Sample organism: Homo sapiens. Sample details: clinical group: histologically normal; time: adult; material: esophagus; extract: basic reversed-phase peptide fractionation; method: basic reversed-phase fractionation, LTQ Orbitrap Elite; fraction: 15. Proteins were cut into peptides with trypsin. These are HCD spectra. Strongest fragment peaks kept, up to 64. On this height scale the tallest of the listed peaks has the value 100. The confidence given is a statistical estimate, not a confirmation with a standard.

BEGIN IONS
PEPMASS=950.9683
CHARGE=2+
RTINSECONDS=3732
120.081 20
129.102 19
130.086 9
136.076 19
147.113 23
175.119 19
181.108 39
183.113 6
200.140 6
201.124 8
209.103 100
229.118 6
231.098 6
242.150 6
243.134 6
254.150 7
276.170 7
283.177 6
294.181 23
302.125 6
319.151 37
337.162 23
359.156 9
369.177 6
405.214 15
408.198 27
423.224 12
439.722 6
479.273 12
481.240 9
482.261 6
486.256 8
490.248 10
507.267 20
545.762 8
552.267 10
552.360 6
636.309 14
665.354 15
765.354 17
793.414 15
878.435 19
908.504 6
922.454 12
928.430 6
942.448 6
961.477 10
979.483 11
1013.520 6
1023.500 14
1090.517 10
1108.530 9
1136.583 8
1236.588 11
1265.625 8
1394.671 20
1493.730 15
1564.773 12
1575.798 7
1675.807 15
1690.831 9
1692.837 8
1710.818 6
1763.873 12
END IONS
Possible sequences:
  HAQAVEELTEQLEQ[+0.9840]FK, probability 99%
PTMs: deamidation on Q14; Monoisotopic mass: 1899.9214 Da; Precursor error: +0.3 ppm; Organism: Homo sapiens; Observed mass: 1899.922 Da
Marked peaks:
120.081: F immonium
129.102: y1-H2O
130.086: y1-NH3
147.113: y1
181.108: a2
201.124: int(VE-CO)
209.103: b2
229.118: int(VE)
231.098: int(TE)
242.150: int(QL)
243.134: int(EL)
276.170: y2-H2O
294.181: y2
319.151: b3-H2O
337.162: b3
359.156: int(TEQ)
405.214: y3-H2O
408.198: b4
423.224: y3
439.722: b8^2
479.273: a5
481.240: b9-H2O^2
490.248: b9^2
507.267: b5
545.762: b10-H2O^2
552.267: y4
636.309: b6
665.354: y5
765.354: b7
793.414: y6
878.435: b8
922.454: y7
942.448: precursor-NH3^2
961.477: b9-H2O
979.483: b9
1023.500: y8
1090.517: b10-H2O
1108.530: b10
1136.583: y9
1236.588: b11
1265.625: y10
1394.671: y11
1493.730: y12
1564.773: y13
1675.807: y14-NH3
1692.837: y14
1763.873: y15